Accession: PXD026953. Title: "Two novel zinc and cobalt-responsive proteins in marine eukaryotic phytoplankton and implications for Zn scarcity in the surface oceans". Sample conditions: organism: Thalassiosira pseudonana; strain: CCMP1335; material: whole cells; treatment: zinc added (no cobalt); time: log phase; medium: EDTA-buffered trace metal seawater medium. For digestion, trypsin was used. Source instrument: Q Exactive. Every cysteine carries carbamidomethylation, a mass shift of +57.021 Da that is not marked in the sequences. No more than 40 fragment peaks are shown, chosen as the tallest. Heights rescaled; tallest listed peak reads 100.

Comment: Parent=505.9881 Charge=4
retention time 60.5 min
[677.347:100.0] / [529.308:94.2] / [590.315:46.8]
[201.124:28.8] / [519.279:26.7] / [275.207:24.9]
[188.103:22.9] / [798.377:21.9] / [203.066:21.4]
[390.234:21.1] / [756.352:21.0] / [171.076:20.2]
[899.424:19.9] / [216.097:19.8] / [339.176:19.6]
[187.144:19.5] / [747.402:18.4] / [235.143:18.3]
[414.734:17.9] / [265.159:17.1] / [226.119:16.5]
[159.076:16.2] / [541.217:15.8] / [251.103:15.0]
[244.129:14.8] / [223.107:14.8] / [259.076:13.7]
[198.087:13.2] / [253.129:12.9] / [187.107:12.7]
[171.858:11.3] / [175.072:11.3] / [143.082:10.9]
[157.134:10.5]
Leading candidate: NTLDDDEKADNISAEDKK
Certainty: fairly high
Formula: C81H133N23O37 | Theoretical neutral mass: 2019.9233 Da | Precursor mass error: +0.0 ppm | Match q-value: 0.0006 | Source protein: Heat shock protein/chaperone (hsp70_4, B8BWB9) | Order not shown by the fragments: N1-T2, L3-I12
Assigned peaks:
159.076 internal-SA
187.107 y3-NH3^2+
188.103 a2
198.087 b2-H2O
201.124 internal-IS
216.097 b2
244.129 internal-DK
275.207 y2
339.176 y6^2+
390.234 y3
519.279 y4
590.315 y5
677.347 y6